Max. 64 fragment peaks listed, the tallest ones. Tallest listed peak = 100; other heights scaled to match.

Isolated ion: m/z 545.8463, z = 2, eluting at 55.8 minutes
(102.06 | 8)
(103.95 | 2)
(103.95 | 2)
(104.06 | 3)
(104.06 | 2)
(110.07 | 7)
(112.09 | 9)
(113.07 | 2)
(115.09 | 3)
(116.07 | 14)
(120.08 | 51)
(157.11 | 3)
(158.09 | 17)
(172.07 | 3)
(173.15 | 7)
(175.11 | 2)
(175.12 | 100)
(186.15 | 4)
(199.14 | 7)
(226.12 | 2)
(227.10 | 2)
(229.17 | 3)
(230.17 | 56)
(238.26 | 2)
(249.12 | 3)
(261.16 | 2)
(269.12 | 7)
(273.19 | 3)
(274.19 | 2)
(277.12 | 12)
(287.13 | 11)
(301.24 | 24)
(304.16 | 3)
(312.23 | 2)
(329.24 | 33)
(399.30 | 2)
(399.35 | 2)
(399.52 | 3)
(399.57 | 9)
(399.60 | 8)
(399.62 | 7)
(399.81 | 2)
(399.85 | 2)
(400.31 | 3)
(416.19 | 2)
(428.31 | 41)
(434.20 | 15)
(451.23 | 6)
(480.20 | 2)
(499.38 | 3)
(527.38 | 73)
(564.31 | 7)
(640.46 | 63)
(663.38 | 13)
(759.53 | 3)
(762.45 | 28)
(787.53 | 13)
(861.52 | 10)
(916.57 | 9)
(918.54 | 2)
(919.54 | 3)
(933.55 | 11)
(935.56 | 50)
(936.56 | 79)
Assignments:
y1: 175.12
y2: 304.16
y3: 451.23
y4: 564.31
y5: 663.38
y6: 762.45
b1: 329.24
b2: 428.31
b3: 527.38
b4: 640.46
b5: 787.53
b6: 916.57
y1-18: 157.11
y1-17: 158.09
y2-17: 287.13
y3-17: 434.20
a1: 301.24
a2: 400.31
a3: 499.38
a5: 759.53
internal-VV: 199.14
internal-FE-28: 249.12
internal-LF: 261.16
internal-FE: 277.12
internal-VVL: 312.23
Imm-E: 102.06
Imm-R-17: 112.09
Imm-F: 120.08
whole tag: 230.17
Peptide call: [TMT6plex]-VVVLFER (confident, 99%)
Modified residues: a TMT 6/10/11-plex tag on the N-terminus | Calculated mass: 1089.6749 Da | Mass error: +2.9 ppm | Matched intensity: 70% | Backbone bonds with an ion: 6 of 6

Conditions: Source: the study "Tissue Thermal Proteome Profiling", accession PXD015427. Taxonomy: Rattus norvegicus. Protein cleavage by trypsin. Fragmentation by HCD; spectra measured on Q Exactive.